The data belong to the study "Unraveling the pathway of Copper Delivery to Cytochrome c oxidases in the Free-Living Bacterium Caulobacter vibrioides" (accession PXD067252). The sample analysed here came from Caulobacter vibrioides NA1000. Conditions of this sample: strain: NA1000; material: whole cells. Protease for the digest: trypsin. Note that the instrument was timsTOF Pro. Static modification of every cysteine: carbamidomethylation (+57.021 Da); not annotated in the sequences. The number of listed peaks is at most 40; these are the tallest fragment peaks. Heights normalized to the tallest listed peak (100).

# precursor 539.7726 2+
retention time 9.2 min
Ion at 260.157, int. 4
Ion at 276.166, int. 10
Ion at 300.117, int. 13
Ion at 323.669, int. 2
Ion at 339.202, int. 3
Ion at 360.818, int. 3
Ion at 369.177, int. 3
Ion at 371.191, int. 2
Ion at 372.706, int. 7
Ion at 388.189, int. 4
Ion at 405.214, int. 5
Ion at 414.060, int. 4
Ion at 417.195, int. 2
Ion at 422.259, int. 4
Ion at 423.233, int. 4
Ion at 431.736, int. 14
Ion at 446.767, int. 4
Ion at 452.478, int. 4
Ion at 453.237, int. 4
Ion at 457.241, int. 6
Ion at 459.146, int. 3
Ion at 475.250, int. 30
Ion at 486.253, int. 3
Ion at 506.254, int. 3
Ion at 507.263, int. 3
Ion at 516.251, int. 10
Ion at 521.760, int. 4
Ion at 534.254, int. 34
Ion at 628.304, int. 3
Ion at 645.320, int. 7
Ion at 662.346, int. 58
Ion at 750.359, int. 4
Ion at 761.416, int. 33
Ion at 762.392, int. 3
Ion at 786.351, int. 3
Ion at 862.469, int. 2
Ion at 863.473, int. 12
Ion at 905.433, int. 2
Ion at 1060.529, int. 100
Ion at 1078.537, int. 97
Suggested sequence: ESTVKEETR
Posterior probability: 99%
PTMs: none
Theoretical neutral mass: 1077.5302 Da
Precursor error: +0.4 ppm
Share of listed intensity explained: 63%
Bond coverage: 7 of 8
Measured neutral mass: 1077.531 Da
Fragment assignments: 276.166 is y2; 300.117 is b3-H2O; 388.189 is y3-NH3; 405.214 is y3; 417.195 is b4; 431.736 is y7 2+; 475.250 is y8 2+; 486.253 is internal VKEE; 516.251 is y4-H2O; 534.254 is y4; 645.320 is y5-NH3; 662.346 is y5; 761.416 is y6; 786.351 is b7-NH3; 862.469 is y7; 1078.537 is precursor